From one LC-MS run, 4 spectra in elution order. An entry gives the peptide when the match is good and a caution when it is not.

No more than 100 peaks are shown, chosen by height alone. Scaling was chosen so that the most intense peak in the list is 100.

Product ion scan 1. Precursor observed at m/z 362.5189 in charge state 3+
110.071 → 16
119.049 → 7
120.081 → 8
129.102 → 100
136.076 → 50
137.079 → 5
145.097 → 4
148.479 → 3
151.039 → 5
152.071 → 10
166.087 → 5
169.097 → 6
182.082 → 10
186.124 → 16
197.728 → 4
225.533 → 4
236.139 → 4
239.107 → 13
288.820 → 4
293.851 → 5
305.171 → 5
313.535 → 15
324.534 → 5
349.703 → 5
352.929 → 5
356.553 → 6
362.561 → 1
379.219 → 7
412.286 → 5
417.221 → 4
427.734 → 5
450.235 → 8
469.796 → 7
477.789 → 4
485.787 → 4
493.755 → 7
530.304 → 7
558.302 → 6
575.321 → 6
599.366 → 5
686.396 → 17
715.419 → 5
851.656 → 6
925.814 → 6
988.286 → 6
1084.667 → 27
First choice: not identified
Observed mass: 1084.535 Da

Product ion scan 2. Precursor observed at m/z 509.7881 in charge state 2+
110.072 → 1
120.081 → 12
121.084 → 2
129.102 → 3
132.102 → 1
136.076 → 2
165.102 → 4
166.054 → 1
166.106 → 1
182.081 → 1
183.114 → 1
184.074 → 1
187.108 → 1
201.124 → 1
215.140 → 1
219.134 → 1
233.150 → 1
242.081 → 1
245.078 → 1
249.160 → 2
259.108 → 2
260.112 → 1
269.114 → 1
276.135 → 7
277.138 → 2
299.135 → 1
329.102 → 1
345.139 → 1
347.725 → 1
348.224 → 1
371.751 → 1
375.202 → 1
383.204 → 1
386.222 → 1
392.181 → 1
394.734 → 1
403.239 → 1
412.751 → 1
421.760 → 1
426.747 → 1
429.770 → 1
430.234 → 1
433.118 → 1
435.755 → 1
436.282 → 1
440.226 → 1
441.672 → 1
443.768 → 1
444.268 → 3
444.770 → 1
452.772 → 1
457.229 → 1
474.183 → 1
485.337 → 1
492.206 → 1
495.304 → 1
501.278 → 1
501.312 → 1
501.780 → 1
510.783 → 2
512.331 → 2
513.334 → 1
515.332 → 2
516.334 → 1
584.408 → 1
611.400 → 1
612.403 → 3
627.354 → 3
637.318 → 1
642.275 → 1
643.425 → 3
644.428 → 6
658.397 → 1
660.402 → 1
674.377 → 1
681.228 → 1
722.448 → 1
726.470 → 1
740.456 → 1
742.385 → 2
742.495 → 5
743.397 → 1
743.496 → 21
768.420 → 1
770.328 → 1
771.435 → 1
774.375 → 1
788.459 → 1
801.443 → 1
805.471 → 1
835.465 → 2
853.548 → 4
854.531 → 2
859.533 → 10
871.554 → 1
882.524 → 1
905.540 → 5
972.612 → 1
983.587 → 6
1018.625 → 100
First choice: KRVAGDLPY
Estimated probability: 0.45
Observed mass: 1017.562 Da
Peak labels: 136.076 [immonium Y], 182.081 [y1+], 495.304 [b5-NH3+], 501.278 [p-NH3++], 512.331 [b5+], 513.334 [b5+ isotope], 627.354 [b6+], 740.456 [b7+]
Probably mixed in: FQVKRQVL/2 at m/z 509.31, with 132.102 [y1+], 276.135 [b2+], 375.202 [b3+], 515.332 [y4+], 643.425 [y5+], 742.495 [y6+]

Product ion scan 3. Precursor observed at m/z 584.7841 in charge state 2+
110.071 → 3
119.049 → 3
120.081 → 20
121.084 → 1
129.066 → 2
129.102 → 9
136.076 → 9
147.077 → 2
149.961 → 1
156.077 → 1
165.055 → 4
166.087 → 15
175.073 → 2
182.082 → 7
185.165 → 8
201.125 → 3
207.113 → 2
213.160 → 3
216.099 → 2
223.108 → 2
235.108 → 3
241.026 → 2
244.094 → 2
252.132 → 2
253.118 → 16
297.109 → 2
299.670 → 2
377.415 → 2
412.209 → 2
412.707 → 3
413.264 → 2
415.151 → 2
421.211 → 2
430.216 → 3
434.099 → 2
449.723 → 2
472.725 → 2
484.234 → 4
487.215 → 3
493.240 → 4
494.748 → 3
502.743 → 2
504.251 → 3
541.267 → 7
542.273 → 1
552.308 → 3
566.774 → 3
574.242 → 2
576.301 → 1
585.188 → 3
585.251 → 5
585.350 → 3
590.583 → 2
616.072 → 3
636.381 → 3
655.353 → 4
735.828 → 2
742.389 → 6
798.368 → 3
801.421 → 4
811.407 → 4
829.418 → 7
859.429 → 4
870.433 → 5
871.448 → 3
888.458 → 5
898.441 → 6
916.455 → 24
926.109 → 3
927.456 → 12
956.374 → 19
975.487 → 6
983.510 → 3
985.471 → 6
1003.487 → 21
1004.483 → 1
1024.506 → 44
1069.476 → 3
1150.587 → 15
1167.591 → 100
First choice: SGPGSRISSSSF
Estimated probability: 0.99
Monoisotopic mass: 1167.5520 Da | Precursor mass error: +1.4 ppm | Cleavages seen: 9 of 11 | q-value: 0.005 | Species: Homo sapiens | Observed mass: 1167.554 Da
Peak labels: 120.081 [immonium F], 121.084 [immonium F isotope], 147.077 [int. SS-CO], 166.087 [y1+], 175.073 [int. SS], 201.125 [int. IS], 235.108 [y2-H2O+], 253.118 [y2+], 449.723 [b10-H2O++], 493.240 [b11-H2O++], 541.267 [y11++], 655.353 [b7+], 742.389 [b8+], 801.421 [a9+], 811.407 [b9-H2O+], 829.418 [b9+], 870.433 [y8+], 888.458 [a10+], 898.441 [b10-H2O+], 916.455 [b10+], 927.456 [y9+], 975.487 [a11+], 985.471 [b11-H2O+], 1003.487 [b11+], 1004.483 [b11+ isotope], 1024.506 [y10+]

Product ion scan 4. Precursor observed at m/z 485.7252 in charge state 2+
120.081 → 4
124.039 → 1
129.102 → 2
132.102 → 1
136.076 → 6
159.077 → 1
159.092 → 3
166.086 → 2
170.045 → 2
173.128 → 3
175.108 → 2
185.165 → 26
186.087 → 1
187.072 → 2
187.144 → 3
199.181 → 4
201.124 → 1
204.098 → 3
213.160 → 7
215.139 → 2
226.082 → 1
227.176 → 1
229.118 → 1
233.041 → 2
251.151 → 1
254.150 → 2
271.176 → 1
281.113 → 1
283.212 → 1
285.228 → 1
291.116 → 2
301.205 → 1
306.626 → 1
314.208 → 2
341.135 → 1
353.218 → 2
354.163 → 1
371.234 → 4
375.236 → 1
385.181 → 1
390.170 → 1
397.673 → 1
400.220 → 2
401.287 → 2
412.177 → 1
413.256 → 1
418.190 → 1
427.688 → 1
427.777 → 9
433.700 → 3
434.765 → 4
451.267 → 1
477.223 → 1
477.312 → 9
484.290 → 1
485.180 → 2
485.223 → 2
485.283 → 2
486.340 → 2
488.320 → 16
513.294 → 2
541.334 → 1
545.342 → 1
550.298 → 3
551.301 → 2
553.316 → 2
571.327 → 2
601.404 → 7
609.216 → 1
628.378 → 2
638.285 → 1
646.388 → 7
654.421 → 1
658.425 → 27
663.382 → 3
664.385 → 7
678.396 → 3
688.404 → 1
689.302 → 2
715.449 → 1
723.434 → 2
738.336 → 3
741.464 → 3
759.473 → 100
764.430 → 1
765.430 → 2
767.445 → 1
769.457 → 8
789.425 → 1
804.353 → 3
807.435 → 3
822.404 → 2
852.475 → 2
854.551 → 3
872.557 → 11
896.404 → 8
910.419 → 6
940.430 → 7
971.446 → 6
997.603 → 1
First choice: no peptide assigned
Observed mass: 969.436 Da

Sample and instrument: Biological source: Homo sapiens. Frozen tumour tissue was homogenised and lysed in CHAPS. MHC I complexes were immunoprecipitated with W6/32, eluted with acid and peptides desalted on C18 stage tips. Runs used a nanoLC Aurora 25 cm C18 column with a 106 min gradient on an Orbitrap Ascend in DDA mode. Protease digestion: not performed. Instrument | Orbitrap Ascend.